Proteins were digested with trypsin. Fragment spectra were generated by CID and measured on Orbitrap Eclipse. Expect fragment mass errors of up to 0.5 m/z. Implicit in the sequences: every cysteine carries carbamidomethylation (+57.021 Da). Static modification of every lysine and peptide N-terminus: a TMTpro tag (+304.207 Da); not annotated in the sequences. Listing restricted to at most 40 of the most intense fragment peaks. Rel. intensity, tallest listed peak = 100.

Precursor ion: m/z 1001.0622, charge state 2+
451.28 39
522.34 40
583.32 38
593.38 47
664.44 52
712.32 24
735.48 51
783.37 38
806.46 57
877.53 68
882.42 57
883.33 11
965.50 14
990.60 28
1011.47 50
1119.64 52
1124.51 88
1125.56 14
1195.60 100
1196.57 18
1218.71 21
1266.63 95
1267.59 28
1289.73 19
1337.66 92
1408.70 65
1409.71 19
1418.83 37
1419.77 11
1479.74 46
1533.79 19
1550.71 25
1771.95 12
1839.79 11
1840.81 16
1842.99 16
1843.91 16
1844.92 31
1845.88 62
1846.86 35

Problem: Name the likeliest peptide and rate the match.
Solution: {"YDEAVELAAAAAAK": "99%"}

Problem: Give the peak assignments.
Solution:
* 451.28 = y1
* 522.34 = y2
* 583.32 = b2
* 593.38 = y3
* 664.44 = y4
* 712.32 = b3
* 735.48 = y5
* 783.37 = b4
* 806.46 = y6
* 877.53 = y7
* 882.42 = b5
* 883.33 = b5 isotope
* 990.60 = y8
* 1011.47 = b6
* 1119.64 = y9
* 1124.51 = b7
* 1125.56 = b7 isotope
* 1195.60 = b8
* 1196.57 = b8 isotope
* 1218.71 = y10
* 1266.63 = b9
* 1267.59 = b9 isotope
* 1289.73 = y11
* 1337.66 = b10
* 1408.70 = b11
* 1409.71 = b11 isotope
* 1418.83 = y12
* 1419.77 = y12 isotope
* 1479.74 = b12
* 1533.79 = y13
* 1550.71 = b13

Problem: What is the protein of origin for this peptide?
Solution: Aldehyde dehydrogenase (KY5_1575c, A0A291Q520), residues 292 to 305.